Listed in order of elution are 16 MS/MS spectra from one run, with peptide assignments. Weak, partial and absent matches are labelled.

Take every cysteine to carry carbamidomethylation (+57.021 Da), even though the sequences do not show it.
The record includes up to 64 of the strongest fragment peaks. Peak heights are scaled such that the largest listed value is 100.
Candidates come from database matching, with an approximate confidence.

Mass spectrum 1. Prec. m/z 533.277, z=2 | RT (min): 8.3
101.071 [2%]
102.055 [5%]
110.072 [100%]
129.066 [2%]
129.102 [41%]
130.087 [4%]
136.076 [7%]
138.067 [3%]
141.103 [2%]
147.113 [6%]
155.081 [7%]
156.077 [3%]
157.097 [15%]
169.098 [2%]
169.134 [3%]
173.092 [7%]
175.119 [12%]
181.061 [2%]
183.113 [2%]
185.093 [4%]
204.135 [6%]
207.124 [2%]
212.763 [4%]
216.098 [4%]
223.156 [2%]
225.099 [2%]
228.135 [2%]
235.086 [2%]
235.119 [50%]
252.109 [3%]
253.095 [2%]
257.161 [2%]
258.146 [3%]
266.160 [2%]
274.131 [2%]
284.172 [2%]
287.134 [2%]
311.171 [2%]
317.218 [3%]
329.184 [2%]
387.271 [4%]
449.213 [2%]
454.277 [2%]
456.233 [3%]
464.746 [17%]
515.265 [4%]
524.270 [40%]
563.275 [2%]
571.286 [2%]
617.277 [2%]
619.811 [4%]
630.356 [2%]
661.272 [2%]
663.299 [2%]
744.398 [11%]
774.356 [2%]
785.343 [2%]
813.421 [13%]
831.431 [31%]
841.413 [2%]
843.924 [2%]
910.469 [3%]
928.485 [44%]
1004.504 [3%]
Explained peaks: y1 (175.119), y3 (387.271), y5 (630.356), y6 (744.398), y7 (831.431), y8 (928.485), y8^2+ (464.746), b2 (235.119), y2-17 (257.161), y7-18 (813.421), y8-18 (910.469), y8-17^2+ (456.233), b6-18 (661.272), b7-18 (774.356), a2 (207.124), prec-18^2+ (524.270), int. PS-28 (157.097), int. PS (185.093), immonium E (102.055), immonium H (110.072)
Interpretation: HPSNNELVR [99%]

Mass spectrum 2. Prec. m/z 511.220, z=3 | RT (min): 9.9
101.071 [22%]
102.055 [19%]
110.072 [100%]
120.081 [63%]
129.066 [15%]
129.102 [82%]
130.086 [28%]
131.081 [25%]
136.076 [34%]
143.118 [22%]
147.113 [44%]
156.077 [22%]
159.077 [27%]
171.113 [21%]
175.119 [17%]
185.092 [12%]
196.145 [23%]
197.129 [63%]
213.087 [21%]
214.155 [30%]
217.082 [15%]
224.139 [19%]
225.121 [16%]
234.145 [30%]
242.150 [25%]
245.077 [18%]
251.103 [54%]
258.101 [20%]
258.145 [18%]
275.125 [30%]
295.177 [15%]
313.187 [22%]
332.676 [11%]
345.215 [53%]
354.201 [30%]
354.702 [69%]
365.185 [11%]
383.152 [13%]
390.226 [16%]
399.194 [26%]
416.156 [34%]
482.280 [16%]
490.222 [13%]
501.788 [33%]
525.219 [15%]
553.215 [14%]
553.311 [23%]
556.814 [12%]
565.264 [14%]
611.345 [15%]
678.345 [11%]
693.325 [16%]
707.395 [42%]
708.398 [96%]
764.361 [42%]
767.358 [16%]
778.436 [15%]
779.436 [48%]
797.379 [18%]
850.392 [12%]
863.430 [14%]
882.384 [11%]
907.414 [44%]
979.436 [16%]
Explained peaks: y1 (147.113), y2 (234.145), y6 (767.358), y7 (882.384), y8 (979.436), y8^2+ (490.222), b3 (416.156), b4 (553.215), b6^2+ (383.152), y1-18 (129.102), y1-17 (130.086), a2 (251.103), a4 (525.219), immonium Q (101.071), immonium E (102.055), immonium H (110.072), immonium F (120.081), immonium Y (136.076)
Interpretation: DYHHPDFEQESK [99%]

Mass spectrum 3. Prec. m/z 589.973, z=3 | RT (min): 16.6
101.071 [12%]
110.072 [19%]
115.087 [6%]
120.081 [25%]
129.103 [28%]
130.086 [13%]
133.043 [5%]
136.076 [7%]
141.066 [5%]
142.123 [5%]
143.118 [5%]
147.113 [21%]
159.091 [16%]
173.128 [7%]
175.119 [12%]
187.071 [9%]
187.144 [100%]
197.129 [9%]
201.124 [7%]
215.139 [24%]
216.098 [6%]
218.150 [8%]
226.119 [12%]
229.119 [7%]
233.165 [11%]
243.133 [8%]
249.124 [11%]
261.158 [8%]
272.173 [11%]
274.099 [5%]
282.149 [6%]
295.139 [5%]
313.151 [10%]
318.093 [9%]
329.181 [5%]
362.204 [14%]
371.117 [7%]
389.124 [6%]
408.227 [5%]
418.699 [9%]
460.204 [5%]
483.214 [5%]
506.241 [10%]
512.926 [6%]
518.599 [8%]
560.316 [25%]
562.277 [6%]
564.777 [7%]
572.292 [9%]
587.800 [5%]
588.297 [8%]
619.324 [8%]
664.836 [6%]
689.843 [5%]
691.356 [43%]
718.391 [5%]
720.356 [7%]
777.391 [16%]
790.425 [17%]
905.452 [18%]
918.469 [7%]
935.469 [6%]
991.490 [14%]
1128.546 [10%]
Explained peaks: y1 (147.113), y2 (218.150), y4 (506.241), y5 (619.324), y6 (718.391), y9 (991.490), y10 (1128.546), y10^2+ (564.777), y12^2+ (664.836), y14^2+ (777.391), y14^3+ (518.599), b2 (215.139), y1-18 (129.103), y1-17 (130.086), y2-17 (201.124), y3-17 (329.181), y13-17^2+ (720.356), b2-18 (197.129), b9-17 (918.469), a2 (187.144), int. PQS-18 (295.139), int. PQS (313.151), immonium Q (101.071), immonium H (110.072), immonium C(cam) (133.043)
Interpretation: TIPQSIHGTDVLCQAK [99%]

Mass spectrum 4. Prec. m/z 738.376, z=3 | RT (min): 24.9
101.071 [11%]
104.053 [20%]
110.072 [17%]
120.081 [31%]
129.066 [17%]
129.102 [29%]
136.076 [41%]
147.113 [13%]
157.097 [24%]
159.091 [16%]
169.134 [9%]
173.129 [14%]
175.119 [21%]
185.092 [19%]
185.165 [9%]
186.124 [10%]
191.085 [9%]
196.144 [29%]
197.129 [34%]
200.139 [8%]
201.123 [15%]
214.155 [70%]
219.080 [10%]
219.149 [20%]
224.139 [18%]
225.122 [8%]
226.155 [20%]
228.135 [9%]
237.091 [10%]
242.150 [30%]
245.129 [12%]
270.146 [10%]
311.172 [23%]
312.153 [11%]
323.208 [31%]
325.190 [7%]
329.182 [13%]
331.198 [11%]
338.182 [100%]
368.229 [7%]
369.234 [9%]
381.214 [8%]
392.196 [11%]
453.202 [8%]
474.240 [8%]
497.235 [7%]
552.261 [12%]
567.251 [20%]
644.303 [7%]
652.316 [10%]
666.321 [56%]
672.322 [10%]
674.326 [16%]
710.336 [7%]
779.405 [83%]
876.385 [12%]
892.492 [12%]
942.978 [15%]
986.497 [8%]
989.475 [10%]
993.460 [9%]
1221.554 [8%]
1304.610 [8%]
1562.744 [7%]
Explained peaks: y1 (175.119), y2 (338.182), y4 (567.251), y5 (666.321), y6 (779.405), y7 (892.492), y13 (1562.744), y16^2+ (942.978), y17^2+ (986.497), b2 (242.150), b3 (329.182), b2-18 (224.139), b2-17 (225.122), b3-18 (311.172), b3-17 (312.153), b12-17 (1304.610), b12-18^2+ (652.316), a1 (101.071), a2 (214.155), int. SP-28 (157.097), int. IS-28 (173.129), int. SP (185.092), int. NI-28 (200.139), int. IS (201.123), int. PK (226.155), int. NI (228.135), int. PPK (323.208), immonium Y (136.076)
Interpretation: QISPPKPDTENNIIVNDYR [99%]

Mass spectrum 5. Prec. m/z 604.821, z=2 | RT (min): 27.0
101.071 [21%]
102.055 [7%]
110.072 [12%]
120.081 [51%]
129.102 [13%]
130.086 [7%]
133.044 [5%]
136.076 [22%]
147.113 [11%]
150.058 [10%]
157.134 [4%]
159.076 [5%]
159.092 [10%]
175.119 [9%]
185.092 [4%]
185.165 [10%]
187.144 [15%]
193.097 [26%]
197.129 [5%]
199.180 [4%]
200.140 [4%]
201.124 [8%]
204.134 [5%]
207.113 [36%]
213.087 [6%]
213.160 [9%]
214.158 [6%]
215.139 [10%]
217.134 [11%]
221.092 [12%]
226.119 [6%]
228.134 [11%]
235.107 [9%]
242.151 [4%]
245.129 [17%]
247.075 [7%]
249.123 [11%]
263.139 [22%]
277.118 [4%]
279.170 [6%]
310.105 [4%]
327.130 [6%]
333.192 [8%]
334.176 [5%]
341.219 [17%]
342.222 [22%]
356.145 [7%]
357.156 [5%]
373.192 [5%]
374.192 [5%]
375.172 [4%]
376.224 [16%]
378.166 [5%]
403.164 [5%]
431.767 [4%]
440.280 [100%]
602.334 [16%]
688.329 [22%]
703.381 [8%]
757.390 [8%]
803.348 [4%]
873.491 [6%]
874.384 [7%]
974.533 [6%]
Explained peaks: y1 (147.113), y5 (602.334), y6 (703.381), y8 (873.491), y9 (974.533), b2 (235.107), y1-18 (129.102), y1-17 (130.086), a2 (207.113), int. PQM (357.156), immonium Q (101.071), immonium F (120.081)
Interpretation: SFTGLTPQMVK [85%]

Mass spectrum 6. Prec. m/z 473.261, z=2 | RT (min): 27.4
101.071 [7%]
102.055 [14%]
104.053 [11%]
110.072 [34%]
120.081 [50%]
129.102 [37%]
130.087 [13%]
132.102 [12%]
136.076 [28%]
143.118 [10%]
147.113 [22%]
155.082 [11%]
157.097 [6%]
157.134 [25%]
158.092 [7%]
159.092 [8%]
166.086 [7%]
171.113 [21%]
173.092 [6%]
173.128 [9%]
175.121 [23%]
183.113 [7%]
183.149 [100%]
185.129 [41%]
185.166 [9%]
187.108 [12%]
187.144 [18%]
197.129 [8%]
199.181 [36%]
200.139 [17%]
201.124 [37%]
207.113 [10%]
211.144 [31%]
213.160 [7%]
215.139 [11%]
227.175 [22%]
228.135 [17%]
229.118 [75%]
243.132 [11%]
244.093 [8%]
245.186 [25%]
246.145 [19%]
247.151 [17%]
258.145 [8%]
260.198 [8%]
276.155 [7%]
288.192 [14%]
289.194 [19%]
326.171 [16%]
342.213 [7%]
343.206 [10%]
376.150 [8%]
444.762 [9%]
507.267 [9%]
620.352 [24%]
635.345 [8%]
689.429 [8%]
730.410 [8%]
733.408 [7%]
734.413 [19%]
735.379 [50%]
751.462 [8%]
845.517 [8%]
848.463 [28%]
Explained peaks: y1 (175.121), y4 (507.267), y5 (620.352), y6 (735.379), y7 (848.463), b2 (211.144), b3 (326.171), y1-17 (158.092), a2 (183.149), immonium F (120.081)
Interpretation: PLDINFAR [99%]

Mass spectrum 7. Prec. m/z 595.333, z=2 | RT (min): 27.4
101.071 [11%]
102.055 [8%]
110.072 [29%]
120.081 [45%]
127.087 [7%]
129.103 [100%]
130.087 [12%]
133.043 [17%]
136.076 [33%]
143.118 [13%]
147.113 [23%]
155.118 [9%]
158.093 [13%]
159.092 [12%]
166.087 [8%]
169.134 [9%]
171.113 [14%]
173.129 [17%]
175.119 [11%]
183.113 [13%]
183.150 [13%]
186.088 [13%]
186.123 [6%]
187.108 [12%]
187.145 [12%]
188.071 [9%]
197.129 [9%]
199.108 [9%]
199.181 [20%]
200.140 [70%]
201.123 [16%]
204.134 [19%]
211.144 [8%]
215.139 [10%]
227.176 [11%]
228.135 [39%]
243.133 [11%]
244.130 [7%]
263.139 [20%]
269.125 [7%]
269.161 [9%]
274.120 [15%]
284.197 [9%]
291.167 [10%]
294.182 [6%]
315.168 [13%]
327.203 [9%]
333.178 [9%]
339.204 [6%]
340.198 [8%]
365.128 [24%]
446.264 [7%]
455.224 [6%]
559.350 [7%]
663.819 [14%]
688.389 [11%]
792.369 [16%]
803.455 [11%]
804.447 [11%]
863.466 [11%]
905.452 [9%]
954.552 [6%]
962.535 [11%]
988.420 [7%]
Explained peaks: y1 (166.087), y2 (263.139), y9 (863.466), y10 (962.535), b2 (228.135), b3 (327.203), a2 (200.140), int. VSG (244.130), int. SGVA (315.168), immonium F (120.081)
Interpretation: NIVSGVAGTKPF [45%]

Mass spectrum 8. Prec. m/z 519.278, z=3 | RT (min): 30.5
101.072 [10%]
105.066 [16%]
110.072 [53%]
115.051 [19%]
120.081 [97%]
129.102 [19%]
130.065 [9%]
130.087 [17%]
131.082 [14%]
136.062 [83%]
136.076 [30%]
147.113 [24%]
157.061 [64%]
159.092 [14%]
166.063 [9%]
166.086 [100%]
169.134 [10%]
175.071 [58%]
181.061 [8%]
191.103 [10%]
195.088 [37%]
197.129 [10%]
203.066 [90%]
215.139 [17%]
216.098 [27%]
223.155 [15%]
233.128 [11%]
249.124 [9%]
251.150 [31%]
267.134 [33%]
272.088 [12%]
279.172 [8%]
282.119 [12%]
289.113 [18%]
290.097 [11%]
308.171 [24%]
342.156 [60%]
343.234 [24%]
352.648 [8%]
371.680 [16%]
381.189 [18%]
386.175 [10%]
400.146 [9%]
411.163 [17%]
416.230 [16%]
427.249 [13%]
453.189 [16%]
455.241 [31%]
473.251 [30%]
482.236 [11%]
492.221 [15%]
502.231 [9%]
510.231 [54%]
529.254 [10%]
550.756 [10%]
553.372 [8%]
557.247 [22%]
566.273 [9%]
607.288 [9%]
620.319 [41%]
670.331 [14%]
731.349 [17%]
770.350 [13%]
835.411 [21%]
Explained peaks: y1 (147.113), y3 (343.234), y5 (553.372), b2 (251.150), b8^2+ (502.231), b9^2+ (550.756), y1-18 (129.102), y1-17 (130.087), a2 (223.155), immonium H (110.072), immonium W (159.092)
Interpretation: LHAWHGDWPLPVK [50%]

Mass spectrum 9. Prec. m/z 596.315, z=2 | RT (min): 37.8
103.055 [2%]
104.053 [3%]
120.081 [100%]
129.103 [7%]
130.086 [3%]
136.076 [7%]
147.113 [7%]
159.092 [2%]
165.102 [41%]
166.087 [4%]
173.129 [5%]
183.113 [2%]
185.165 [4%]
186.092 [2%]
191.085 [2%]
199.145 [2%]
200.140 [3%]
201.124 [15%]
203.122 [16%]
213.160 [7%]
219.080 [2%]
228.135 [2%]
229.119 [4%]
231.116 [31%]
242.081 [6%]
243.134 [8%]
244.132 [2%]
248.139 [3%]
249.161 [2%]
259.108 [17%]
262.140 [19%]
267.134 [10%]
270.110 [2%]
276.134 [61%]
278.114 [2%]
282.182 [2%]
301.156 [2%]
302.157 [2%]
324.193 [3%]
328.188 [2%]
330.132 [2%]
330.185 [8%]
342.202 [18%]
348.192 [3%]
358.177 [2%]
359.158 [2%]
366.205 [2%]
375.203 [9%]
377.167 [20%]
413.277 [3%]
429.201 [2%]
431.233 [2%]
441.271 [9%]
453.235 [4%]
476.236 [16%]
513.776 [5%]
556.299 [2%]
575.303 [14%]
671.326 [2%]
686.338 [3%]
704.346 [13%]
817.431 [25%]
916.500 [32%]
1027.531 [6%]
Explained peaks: y1 (147.113), y2 (262.140), y3 (377.167), y4 (476.236), y5 (575.303), y6 (704.346), y7 (817.431), y8 (916.500), b2 (276.134), b3 (375.203), y1-18 (129.103), y1-17 (130.086), y2-18 (244.132), y3-18 (359.158), y6-18 (686.338), y9-17 (1027.531), y9-18^2+ (513.776), b2-17 (259.108), b3-17 (358.177), a2 (248.139), int. VL-28 (185.165), int. VV (199.145), int. QV-28 (200.140), int. EV-28 (201.124), int. VL (213.160), int. QV (228.135), int. EV (229.119), int. LE (243.134), int. VLE-18 (324.193), int. EVV (328.188), int. VDD (330.132), int. VLE (342.202), int. VVDD (429.201), int. VLEV (441.271), immonium F (120.081)
Interpretation: FQVLEVVDDK [99%]

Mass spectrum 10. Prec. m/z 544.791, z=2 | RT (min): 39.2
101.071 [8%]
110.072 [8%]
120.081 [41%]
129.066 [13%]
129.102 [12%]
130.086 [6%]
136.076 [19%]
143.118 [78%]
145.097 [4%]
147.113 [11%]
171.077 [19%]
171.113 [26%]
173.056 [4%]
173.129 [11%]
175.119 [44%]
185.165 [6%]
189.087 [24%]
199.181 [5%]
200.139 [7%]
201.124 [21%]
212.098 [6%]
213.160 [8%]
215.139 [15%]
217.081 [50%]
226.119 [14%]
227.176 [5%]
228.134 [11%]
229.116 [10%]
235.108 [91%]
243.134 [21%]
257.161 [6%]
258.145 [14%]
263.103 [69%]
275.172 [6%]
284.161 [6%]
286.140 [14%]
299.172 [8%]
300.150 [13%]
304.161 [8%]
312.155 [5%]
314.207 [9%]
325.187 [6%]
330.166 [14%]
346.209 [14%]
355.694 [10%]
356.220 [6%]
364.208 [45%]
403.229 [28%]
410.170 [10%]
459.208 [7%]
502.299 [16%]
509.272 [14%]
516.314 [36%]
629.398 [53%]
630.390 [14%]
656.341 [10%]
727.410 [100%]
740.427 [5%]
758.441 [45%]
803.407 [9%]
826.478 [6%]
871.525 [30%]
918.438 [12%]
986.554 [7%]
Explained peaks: y1 (175.119), y3 (403.229), y4 (502.299), y6 (727.410), y6^2+ (364.208), y7 (826.478), b2 (263.103), y6-17^2+ (355.694), a2 (235.108), int. VPQ (325.187), immonium Q (101.071), immonium F (120.081)
Interpretation: DFVPQVLDR [98%]

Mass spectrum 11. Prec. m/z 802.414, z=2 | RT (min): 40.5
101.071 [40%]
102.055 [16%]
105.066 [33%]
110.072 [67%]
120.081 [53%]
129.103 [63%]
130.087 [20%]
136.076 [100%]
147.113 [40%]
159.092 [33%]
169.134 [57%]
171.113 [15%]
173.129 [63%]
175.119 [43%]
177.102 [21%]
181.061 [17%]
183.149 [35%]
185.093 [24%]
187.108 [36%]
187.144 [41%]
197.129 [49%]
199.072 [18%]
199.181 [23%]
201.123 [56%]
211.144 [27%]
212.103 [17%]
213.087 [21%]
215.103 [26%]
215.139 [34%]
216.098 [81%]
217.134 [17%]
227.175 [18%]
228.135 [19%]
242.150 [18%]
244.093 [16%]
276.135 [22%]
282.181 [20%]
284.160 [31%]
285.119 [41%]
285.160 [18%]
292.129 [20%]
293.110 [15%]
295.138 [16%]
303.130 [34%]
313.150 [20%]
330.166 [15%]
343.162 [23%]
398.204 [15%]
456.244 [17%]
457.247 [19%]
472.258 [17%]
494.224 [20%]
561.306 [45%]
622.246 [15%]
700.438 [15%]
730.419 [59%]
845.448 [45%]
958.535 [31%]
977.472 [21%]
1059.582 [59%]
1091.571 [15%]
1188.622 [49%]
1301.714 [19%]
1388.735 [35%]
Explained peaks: y1 (175.119), y6 (730.419), y7 (845.448), y8 (958.535), y9 (1059.582), y10 (1188.622), y11 (1301.714), y12 (1388.735), b2 (216.098), b3 (303.130), b2-17 (199.072), b3-18 (285.119), b4-18 (398.204), int. SLE (330.166), immonium Q (101.071), immonium E (102.055)
Interpretation: SQSLETLDSQLNLR [99%]

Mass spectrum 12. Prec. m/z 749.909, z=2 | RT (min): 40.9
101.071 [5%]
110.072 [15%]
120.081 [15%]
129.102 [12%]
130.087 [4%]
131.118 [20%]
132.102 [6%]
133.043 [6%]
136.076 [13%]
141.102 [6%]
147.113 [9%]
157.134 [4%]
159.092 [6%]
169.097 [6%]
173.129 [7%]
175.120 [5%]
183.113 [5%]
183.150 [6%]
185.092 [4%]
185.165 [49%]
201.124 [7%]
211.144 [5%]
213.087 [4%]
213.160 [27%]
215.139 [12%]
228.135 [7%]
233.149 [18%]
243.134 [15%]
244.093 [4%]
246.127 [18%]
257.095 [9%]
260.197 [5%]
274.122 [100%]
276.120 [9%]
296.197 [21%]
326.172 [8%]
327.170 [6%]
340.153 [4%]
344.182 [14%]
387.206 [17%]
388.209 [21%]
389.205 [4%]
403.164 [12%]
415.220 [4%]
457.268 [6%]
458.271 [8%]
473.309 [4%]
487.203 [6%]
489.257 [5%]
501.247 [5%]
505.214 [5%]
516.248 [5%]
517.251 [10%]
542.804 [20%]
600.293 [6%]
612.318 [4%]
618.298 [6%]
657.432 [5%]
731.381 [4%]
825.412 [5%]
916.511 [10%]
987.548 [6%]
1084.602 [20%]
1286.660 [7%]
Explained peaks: y1 (147.113), y2 (260.197), y4 (473.309), y6 (657.432), y9 (916.511), y10 (987.548), y11 (1084.602), y11^2+ (542.804), y13 (1286.660), b2 (213.160), b4 (415.220), y1-18 (129.102), y1-17 (130.087), a2 (185.165)
Interpretation: LVSDPAGSDALNVLK [99%]

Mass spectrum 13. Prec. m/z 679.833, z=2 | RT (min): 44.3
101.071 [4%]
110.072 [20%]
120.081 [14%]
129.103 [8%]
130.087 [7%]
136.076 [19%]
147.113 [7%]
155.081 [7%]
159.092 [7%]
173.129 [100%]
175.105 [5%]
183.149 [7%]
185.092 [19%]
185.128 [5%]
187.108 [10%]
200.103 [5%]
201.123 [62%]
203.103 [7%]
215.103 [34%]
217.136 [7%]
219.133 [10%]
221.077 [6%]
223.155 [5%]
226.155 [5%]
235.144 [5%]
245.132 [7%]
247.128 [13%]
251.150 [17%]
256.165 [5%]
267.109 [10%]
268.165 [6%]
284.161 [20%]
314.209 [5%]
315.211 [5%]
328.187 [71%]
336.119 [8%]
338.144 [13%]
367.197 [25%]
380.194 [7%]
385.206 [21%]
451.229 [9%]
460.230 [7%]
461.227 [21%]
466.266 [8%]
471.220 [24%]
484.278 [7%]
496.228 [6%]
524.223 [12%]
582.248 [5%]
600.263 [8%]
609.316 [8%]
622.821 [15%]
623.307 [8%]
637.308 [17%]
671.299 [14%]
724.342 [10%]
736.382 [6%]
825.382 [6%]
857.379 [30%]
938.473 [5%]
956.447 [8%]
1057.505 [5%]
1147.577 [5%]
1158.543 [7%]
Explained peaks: y2 (221.077), y4 (471.220), y5 (600.263), y6 (671.299), y7 (857.379), y8 (956.447), y9 (1057.505), y10 (1158.543), b2 (201.123), y5-18 (582.248), b3-18 (284.161), b4-18 (385.206), b5-18 (484.278), a2 (173.129), int. AEH (338.144), int. EHL (380.194), int. AEHL (451.229), int. WAEH (524.223), immonium H (110.072), immonium W (159.092)
Interpretation: SLTTVWAEHLSD [99%]

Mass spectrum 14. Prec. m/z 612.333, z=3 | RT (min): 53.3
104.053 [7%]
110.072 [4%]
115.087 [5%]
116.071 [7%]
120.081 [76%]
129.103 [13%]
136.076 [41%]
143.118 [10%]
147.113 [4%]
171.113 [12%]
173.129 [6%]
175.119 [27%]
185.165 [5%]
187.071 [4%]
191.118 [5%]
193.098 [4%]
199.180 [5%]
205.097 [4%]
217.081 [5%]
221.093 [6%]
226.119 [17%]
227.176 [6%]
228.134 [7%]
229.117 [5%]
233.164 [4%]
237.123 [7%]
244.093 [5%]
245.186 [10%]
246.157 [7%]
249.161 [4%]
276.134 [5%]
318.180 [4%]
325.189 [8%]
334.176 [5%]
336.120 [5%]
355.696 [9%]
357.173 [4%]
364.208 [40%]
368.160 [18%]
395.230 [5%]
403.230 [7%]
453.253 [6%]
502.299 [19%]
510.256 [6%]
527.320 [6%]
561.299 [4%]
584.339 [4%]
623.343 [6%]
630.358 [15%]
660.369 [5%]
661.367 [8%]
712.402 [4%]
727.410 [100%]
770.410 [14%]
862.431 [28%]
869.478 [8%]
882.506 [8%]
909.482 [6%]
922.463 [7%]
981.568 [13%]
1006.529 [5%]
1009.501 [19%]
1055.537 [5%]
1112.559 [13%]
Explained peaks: y1 (175.119), y3 (403.230), y4 (502.299), y5 (630.358), y6 (727.410), y6^2+ (364.208), b5 (527.320), b6 (584.339), b8 (862.431), b9 (1009.501), y6-17^2+ (355.696), int. GI-28 (143.118), int. GI (171.113), int. EG (187.071), int. GY-28 (193.098), int. GY (221.093), int. PQ (226.119), int. QV (228.134), int. VE (229.117), int. VPQ (325.189), int. IGY (334.176), int. GYD (336.120), immonium F (120.081), immonium Y (136.076)
Interpretation: KVEGIGYDFVPQVLDR [90%]

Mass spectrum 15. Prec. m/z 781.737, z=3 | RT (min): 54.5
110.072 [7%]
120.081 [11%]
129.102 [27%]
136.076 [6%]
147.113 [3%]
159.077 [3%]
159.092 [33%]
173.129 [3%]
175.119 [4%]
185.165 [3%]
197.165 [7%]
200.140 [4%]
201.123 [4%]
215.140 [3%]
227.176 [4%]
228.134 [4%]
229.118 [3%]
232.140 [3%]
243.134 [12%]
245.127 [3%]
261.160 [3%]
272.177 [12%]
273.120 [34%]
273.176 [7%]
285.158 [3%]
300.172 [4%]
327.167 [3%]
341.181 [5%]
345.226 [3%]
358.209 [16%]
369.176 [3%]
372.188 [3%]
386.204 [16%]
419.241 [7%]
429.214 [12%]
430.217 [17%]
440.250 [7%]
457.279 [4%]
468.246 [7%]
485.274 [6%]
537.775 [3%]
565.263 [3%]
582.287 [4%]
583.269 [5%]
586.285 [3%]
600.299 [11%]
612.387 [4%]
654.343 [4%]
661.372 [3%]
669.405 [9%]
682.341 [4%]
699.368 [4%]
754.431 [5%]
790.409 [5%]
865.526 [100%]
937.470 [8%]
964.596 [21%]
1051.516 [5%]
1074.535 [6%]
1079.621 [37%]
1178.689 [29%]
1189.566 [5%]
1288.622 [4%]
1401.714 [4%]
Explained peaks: y1 (175.119), y3 (419.241), y5 (661.372), y6 (790.409), y7 (937.470), y8 (1074.535), y8^2+ (537.775), y9 (1189.566), y10 (1288.622), y11 (1401.714), y18^2+ (1051.516), y9-18^2+ (586.285), b6-18 (654.343), immonium H (110.072), immonium F (120.081)
Interpretation: KILDSDGNVLVDHFEIEPFR [90%]

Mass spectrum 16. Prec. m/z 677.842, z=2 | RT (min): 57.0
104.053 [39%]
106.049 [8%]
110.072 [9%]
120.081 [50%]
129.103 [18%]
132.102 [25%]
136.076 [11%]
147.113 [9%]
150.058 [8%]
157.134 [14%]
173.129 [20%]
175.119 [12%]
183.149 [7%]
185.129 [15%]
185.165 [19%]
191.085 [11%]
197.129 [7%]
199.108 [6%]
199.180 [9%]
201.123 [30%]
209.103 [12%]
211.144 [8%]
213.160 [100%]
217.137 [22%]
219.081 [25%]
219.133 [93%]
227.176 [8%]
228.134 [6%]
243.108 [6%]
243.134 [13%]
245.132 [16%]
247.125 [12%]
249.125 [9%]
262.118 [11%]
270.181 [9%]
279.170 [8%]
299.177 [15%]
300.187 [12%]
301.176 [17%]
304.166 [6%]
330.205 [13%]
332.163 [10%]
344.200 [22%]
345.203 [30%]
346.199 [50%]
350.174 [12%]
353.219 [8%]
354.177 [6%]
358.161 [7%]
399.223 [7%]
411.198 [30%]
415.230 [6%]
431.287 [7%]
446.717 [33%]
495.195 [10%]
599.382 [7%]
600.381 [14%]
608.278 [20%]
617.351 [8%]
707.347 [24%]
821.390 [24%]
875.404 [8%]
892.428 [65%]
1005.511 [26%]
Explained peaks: y1 (132.102), y2 (219.133), y3 (350.174), b2 (209.103), b5 (495.195), b6 (608.278), b7 (707.347), b7^2+ (354.177), b8 (821.390), b8^2+ (411.198), b9 (892.428), b9^2+ (446.717), b10 (1005.511), y2-18 (201.123), y3-18 (332.163), b9-17 (875.404), int. AI-28 (157.134), int. AI (185.129), int. LV-28 (185.165), int. MS-28 (191.085), int. LV (213.160), int. IM-28 (217.137), int. MS (219.081), int. IM (245.132), immonium M (104.053), immonium H (110.072)
Interpretation: AHNGDLVNAIMSL [99%]

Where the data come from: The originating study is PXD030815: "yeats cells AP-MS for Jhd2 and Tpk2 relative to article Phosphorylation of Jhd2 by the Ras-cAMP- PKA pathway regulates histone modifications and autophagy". Species: Saccharomyces cerevisiae. Yeast grown in YPD to OD600 1.0; bead-beater lysis; anti-FLAG or IgG bead pull-down of tagged bait; on-bead reduction, alkylation, trypsin digestion; C18 desalting; nanoLC (PepMap C18, 70 min gradient) on Q Exactive HF, DDA; Proteome Discoverer search with phosphosites. The sample: material: affinity-purified protein complexes from cell lysate; medium: YPD rich medium; time: grown to OD600 1.0; extract: anti-FLAG or IgG bead affinity purification, on-bead trypsin digest. Digested with trypsin. Fragmentation: HCD; instrument: Q Exactive HF.